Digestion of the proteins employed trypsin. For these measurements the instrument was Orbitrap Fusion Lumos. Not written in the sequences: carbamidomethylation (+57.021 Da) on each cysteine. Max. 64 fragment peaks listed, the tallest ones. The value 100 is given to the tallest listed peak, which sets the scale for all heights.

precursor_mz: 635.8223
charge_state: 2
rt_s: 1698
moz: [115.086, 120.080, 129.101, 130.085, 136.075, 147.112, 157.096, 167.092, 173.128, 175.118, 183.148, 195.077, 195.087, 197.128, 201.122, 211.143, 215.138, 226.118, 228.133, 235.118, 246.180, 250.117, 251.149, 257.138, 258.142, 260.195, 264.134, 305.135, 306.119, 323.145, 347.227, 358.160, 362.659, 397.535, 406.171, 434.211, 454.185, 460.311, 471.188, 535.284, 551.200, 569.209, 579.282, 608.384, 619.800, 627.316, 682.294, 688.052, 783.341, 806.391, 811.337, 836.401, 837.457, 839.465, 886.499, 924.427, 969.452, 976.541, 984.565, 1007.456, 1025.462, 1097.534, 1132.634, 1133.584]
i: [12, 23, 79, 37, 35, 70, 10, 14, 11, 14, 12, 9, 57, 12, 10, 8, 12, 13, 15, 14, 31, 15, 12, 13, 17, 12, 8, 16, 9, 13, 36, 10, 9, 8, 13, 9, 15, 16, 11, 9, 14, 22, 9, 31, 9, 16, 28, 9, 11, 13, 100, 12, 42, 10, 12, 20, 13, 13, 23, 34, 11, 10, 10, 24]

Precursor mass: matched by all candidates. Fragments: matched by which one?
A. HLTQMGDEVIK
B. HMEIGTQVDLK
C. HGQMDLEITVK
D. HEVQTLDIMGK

Option C.

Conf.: firm
Ions assigned: y1-H2O 129.10, y1-NH3 130.09, y1 147.11, a2 167.09, internal TV-CO 173.13, b2 195.09, internal IT-H2O 197.13, internal TV 201.12, internal IT 215.14, y2 246.18, b3-H2O 305.14, b3-NH3 306.12, b3 323.15, y3 347.23, internal DLE 358.16, b7++ 406.17, b4 454.19, y4 460.31, b5-H2O 551.20, b5 569.21, parent-NH3++ 627.32, b6 682.29, a7 783.34, b7 811.34, b8 924.43, b9-H2O 1007.46, b9 1025.46, y10 1133.58